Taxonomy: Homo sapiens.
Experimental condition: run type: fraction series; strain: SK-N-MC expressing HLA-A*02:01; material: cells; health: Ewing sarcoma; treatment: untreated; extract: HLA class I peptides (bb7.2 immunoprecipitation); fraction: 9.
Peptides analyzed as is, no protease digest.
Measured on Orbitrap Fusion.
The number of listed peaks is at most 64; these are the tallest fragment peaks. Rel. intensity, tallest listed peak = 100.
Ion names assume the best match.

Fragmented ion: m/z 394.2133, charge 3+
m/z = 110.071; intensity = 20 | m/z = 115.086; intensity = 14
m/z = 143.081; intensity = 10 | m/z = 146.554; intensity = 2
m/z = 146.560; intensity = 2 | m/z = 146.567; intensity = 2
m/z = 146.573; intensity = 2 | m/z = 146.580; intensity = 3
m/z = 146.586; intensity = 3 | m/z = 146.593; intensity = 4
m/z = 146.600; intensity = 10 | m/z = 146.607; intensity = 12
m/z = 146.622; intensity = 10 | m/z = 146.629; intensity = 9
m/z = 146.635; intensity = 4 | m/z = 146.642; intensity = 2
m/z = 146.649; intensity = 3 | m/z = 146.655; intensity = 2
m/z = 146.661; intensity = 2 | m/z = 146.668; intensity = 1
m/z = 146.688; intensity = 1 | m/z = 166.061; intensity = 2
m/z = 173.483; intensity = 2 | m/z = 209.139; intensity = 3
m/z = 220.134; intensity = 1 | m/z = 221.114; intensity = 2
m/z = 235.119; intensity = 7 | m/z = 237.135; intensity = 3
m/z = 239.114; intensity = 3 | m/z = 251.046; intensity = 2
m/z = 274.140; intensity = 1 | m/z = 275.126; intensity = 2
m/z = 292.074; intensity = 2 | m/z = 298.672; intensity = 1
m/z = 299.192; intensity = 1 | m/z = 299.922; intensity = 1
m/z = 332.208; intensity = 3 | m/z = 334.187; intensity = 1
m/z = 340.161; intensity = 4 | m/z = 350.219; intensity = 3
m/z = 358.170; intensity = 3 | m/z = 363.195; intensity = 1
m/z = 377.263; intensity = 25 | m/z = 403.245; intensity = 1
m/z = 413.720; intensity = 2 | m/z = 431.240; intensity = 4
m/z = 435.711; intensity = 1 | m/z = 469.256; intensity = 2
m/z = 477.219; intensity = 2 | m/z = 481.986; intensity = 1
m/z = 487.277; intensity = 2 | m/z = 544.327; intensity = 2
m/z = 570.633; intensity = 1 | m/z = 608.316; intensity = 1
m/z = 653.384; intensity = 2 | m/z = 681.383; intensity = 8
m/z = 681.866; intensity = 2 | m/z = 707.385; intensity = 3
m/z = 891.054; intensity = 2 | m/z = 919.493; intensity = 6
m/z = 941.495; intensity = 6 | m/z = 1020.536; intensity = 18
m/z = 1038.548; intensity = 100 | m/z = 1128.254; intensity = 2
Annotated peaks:
  221.114 y2 +TT
  358.170 y3 +H
  608.316 y5 +IH
  707.385 y6 +V
  941.495 y8 +PH
  1038.548 y9 +P
  143.081 b2 +AA
  340.161 y3-H2O
  477.219 y4-H2O
  239.114 y4-H2O^2
  413.720 y7-H2O^2
  1020.536 y9-H2O
  115.086 a2
  209.139 int. HV-CO
  235.119 int. PH
  237.135 int. HV
  275.126 int. HH
  334.187 int. PHV
  350.219 int. HVI
  431.240 int. PPHV
  487.277 int. HVIH
  544.327 int. PPHVI
  681.383 int. PPHVIH
  110.071 H immonium
Leading candidate: AAPPHVIHHTT (prob. 0.99)
Modifications: none
Chemical formula: C53H81N17O14
Backbone bonds with an ion: 6 of 10
Protein: Myelin-associated neurite-outgrowth inhibitor (FAM168B, A1KXE4)
Stretches of unproven order: P4-H5, I7-H8